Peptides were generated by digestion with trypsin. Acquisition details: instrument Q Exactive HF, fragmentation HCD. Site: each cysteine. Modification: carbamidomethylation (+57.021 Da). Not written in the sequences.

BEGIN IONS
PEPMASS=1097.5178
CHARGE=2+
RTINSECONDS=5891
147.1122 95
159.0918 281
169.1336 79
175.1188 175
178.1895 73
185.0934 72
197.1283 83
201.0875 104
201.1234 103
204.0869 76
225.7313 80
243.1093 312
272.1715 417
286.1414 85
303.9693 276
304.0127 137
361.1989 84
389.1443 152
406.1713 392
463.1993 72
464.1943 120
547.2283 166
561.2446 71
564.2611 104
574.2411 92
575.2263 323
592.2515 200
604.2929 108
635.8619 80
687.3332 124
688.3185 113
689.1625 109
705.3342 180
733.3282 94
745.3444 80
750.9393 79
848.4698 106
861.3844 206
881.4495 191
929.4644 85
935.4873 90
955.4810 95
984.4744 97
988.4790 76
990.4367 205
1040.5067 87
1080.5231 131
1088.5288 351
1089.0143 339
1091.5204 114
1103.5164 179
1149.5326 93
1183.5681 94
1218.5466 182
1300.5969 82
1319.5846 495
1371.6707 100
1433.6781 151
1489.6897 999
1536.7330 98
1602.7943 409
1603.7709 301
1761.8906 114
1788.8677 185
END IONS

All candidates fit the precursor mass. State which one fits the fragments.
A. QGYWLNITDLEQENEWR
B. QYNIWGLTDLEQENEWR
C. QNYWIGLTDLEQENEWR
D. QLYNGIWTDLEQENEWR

Choose C, QNYWIGLTDLEQENEWR. Matching the b and y ions to the spectrum gives 10 for A, 15 for B, 18 for C and 10 for D.

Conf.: confident
Peaks accounted for: W immonium at 159.0918 | y1+ at 175.1188 | b2+ at 243.1093 | y2+ at 361.1989 | b3-NH3+ at 389.1443 | b3+ at 406.1713 | internal NYW at 464.1943 | a4+ at 564.2611 | b4-H2O+ at 574.2411 | b4-NH3+ at 575.2263 | b4+ at 592.2515 | y4+ at 604.2929 | b5-H2O+ at 687.3332 | b5-NH3+ at 688.3185 | b5+ at 705.3342 | y5+ at 733.3282 | y12++ at 745.3444 | y6+ at 861.3844 | y7+ at 990.4367 | precursor-H2O++ at 1088.5288 | precursor-NH3++ at 1089.0143 | b9+ at 1091.5204 | y8+ at 1103.5164 | y9+ at 1218.5466 | y10+ at 1319.5846 | y12+ at 1489.6897 | y13+ at 1602.7943 | y14+ at 1788.8677